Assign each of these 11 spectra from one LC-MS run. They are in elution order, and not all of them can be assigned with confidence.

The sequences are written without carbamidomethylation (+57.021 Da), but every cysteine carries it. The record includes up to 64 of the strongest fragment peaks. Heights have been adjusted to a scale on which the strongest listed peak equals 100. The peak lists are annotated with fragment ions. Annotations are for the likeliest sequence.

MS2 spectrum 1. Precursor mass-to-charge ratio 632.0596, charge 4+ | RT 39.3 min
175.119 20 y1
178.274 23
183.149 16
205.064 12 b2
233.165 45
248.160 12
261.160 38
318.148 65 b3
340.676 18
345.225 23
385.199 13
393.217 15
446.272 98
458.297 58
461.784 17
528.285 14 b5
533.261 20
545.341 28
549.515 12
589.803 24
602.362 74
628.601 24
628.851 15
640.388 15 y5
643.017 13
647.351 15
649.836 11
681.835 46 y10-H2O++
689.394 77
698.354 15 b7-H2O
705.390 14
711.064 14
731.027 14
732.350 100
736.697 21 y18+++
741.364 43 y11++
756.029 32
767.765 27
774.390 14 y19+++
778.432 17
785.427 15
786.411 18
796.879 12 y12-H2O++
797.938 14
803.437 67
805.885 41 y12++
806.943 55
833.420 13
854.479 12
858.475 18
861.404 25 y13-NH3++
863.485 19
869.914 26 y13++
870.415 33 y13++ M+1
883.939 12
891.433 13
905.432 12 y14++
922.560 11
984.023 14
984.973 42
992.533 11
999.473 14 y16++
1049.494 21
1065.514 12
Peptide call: M[Oxidation]GIPLSTAQETWLYM[Dioxidation]DHSIKR
Probability correct: 0.25
Other candidates: M[Oxidation]GIPLSTAQETW[Dioxidation]LYMDHSIKR - 0.10
The doubt is over which residue is modified.
Precursor neutral mass: 2524.209 Da

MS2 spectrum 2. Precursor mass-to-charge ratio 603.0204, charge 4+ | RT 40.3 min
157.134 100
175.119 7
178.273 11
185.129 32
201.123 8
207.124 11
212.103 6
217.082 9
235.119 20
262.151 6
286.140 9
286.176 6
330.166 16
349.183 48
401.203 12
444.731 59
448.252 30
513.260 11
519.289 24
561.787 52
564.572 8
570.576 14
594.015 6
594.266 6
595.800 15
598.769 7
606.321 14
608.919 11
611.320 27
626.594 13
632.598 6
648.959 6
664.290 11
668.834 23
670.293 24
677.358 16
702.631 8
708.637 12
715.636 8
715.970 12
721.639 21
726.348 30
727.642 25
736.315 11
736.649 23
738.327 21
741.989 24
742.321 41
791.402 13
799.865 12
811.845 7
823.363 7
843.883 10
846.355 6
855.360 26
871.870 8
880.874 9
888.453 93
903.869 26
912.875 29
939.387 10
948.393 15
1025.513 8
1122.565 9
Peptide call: unidentified
Precursor neutral mass: 2408.052 Da

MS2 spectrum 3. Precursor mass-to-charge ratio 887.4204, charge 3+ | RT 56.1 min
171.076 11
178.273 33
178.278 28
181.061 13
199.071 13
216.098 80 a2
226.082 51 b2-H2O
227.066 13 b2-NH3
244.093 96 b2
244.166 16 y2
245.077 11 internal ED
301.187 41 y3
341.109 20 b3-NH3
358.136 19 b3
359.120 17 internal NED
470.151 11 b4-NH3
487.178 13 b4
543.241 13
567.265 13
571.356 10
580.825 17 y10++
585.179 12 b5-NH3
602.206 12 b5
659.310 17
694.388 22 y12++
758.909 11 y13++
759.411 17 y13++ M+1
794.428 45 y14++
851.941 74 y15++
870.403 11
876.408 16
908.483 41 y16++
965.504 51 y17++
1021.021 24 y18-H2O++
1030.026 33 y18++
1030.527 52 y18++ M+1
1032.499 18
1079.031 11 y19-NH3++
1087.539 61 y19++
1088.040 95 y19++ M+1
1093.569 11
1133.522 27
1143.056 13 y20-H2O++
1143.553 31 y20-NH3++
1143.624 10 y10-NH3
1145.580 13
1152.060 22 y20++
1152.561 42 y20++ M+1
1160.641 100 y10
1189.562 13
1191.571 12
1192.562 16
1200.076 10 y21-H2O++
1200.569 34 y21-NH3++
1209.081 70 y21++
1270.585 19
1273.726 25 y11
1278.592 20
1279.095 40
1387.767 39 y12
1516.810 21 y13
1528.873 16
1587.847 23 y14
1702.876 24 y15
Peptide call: NENEDENLDAENIE[Dehydrated]QHLLEKGPK
Probability correct: 0.45
Other candidates: NENEDENLDAENIEQHLLE[Dehydrated]KGPK - 0.40
The doubt is over which residue is modified.
Precursor neutral mass: 2659.239 Da

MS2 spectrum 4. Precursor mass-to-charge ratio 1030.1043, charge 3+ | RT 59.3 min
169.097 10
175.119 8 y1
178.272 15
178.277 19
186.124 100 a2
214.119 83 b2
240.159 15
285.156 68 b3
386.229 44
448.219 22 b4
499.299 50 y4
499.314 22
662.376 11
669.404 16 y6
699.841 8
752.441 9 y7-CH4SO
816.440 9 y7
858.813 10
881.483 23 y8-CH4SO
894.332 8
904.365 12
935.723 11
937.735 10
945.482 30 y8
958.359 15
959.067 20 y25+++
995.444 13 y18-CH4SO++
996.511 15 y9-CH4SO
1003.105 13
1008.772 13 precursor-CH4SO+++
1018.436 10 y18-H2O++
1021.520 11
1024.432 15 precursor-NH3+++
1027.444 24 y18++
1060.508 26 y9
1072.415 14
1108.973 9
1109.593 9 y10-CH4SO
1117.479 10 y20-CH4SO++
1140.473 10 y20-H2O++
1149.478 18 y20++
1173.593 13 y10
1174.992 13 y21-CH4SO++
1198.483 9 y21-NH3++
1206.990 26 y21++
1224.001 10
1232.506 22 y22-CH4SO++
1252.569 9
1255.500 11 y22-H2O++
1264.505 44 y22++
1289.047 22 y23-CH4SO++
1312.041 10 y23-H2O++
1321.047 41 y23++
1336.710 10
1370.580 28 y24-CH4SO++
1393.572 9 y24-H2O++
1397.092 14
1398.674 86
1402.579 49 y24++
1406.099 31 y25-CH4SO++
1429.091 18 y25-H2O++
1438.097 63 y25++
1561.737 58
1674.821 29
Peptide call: NVAYIDDEDEEQEGAAQLDEM[Oxidation]GLPVQR, carrying a calcium ion in place of two protons (+37.947 Da) at an undetermined site
Probability correct: 0.90
Precursor neutral mass: 3087.291 Da

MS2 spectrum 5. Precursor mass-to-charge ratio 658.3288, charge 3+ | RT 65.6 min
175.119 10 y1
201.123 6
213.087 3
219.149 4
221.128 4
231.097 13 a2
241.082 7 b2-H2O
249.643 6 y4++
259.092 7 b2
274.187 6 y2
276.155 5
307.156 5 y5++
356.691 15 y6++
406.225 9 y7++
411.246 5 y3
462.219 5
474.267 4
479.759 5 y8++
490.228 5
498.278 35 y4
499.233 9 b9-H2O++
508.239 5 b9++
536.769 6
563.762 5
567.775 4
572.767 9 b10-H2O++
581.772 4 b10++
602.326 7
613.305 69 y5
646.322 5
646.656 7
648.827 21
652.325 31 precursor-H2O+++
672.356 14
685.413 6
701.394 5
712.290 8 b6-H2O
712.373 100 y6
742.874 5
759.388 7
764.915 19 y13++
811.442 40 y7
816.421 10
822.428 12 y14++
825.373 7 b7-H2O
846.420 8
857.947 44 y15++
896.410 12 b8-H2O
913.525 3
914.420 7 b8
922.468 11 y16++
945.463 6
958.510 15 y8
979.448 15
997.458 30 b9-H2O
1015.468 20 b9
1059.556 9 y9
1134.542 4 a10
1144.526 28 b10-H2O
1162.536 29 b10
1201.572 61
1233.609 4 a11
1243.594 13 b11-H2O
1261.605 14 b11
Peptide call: EEADERLATFVVDSHVR
Probability correct: 0.99
Calculated mass: 1971.9650 Da | Precursor neutral mass: 1971.965 Da | Cleavage: one end was not made by the enzyme | Residues the ladder does not order: E5-A8

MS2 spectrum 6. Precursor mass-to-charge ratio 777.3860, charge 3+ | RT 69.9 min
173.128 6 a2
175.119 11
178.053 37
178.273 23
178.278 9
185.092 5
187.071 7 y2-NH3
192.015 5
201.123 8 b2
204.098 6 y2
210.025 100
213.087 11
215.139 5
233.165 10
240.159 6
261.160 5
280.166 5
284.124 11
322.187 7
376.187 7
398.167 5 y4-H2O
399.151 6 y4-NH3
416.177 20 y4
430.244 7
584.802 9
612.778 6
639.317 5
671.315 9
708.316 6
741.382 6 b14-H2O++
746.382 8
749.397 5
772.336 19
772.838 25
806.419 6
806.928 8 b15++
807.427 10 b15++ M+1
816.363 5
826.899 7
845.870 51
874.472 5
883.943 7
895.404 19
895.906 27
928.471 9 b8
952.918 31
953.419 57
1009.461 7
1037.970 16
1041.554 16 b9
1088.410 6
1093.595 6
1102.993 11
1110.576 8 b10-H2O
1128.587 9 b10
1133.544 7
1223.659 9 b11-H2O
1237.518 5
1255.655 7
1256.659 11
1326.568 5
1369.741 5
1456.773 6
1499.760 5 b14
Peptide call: ISFLACHVISIGSNIGASSPDAN
Probability correct: 0.90
Calculated mass: 2329.1372 Da | Precursor neutral mass: 2329.136 Da | Cleavage: one end was not made by the enzyme | Residues the ladder does not order: I1-S2, F3-V8, I11-N14, G16-S19, P20-D21, A22-N23

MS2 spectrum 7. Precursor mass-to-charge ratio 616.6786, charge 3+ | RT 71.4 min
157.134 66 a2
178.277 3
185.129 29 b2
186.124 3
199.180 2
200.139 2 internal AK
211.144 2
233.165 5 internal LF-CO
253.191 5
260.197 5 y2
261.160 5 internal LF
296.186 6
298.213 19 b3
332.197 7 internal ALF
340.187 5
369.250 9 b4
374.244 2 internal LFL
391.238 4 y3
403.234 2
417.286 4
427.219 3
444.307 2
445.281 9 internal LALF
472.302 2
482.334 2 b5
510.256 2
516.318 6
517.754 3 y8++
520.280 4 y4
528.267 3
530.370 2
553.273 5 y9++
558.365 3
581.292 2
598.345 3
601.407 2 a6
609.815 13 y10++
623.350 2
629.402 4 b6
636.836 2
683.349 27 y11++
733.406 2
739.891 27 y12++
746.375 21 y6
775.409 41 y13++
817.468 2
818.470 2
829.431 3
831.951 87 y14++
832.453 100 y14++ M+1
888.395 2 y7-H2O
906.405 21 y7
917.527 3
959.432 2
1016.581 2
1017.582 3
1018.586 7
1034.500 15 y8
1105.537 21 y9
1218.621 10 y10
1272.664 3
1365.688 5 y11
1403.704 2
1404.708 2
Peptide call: AILALFLAKCPEEMLK selected as M+1
Probability correct: 0.99
Calculated mass: 1846.0096 Da | Precursor neutral mass: 1847.014 Da (M+1 peak) | Residues the ladder does not order: A1-I2, P11-E12, L15-K16

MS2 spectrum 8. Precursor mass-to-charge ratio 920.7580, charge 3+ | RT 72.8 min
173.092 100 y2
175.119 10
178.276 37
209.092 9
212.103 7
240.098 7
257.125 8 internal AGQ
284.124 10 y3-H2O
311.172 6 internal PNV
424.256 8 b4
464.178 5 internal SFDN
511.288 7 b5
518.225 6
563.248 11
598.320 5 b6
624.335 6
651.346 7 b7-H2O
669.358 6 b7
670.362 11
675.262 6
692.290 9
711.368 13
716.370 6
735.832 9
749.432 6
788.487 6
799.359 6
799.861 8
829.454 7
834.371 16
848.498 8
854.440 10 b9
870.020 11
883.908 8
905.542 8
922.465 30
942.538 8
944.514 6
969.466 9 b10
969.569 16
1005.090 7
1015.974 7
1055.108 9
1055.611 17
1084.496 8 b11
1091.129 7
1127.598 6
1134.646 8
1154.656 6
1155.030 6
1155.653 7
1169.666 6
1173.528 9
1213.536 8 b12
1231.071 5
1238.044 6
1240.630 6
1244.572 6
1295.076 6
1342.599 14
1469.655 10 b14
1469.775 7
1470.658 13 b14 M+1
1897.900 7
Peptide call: LPNVSSAGQDDEQQQSVISFDNVEPG
Probability correct: 0.90
Calculated mass: 2759.2522 Da | Precursor neutral mass: 2759.252 Da | Cleavage: one end was not made by the enzyme | Residues the ladder does not order: L1-V4, G8-Q9, Q15-E24, P25-G26

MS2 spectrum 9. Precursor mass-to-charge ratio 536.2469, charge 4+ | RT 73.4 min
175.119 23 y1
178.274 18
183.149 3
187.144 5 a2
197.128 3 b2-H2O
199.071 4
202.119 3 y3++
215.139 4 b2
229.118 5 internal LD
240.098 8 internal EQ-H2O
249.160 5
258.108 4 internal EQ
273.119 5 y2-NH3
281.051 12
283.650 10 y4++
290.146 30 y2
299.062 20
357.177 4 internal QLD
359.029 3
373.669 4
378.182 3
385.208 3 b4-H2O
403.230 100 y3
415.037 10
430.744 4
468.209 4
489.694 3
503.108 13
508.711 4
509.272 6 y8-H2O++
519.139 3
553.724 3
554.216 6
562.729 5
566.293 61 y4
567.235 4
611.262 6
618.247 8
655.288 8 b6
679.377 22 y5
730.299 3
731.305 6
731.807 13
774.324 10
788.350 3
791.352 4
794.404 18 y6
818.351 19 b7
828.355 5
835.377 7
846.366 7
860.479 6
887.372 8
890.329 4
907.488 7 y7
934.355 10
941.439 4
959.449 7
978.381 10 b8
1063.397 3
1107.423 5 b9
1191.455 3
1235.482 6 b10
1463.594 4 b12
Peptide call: ITTSLDYCEQLDLYLDR plus an aluminium ion in place of three protons (+23.958 Da), site not determined
Probability correct: 0.90
Precursor neutral mass: 2140.958 Da

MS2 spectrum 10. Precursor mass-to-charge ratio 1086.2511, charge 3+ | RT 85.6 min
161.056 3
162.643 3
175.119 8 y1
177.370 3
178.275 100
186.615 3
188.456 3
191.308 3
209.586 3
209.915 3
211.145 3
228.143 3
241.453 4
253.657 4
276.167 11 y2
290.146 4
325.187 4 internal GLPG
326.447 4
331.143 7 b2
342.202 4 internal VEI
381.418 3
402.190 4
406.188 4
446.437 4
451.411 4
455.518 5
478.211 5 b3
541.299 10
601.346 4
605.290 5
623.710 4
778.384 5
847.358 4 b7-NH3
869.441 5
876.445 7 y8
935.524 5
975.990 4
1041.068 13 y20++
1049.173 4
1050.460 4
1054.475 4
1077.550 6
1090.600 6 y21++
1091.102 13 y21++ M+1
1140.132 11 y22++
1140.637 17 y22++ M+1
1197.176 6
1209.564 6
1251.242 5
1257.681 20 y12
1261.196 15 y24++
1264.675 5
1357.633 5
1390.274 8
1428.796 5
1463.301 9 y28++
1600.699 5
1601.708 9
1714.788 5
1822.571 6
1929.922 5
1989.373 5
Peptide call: CK[Acetyl]FTGVEIVVPDVTQLGLPGVKPSSTLDTR selected as M+1
Probability correct: 0.85
Calculated mass: 3254.7221 Da | Precursor neutral mass: 3255.731 Da (M+1 peak) | Residues the ladder does not order: C1-K2, T4-V6, E7-I8, P11-L18, P19-K22, P23-D28

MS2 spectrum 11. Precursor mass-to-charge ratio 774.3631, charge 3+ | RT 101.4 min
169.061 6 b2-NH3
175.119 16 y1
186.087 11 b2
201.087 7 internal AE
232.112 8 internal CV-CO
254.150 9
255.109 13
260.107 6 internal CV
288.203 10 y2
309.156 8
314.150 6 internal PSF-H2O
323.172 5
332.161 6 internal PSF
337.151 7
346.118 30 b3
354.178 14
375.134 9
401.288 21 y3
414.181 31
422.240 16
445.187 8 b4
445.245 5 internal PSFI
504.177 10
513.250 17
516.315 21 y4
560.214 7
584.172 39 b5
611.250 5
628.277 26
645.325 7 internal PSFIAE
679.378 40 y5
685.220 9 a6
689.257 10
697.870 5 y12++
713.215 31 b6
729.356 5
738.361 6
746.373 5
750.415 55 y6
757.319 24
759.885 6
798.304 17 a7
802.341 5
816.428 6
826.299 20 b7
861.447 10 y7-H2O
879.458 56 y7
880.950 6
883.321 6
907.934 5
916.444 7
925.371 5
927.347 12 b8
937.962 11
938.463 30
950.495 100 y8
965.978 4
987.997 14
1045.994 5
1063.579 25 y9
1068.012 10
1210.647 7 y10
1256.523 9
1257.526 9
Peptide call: ANCVDEITPSFIAEAYDLLR with an aluminium ion in place of three protons (+23.958 Da) (unlocalised)
Probability correct: 0.90
Precursor neutral mass: 2320.067 Da

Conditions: The specimen is from Saccharomyces cerevisiae. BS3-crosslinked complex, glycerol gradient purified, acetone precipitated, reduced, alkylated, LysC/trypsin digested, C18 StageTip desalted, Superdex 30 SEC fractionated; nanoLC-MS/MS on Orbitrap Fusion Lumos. Experimental condition: run type: fraction series; material: purified MCM2-7 double hexamer-Sld3/Sld7 protein complex; treatment: BS3 crosslinking; dose: 5 mM BS3; extract: tryptic peptides, size exclusion enriched crosslinked peptides; fraction: SEC fraction 8. Digestion protease: trypsin. MS used: Orbitrap Fusion Lumos.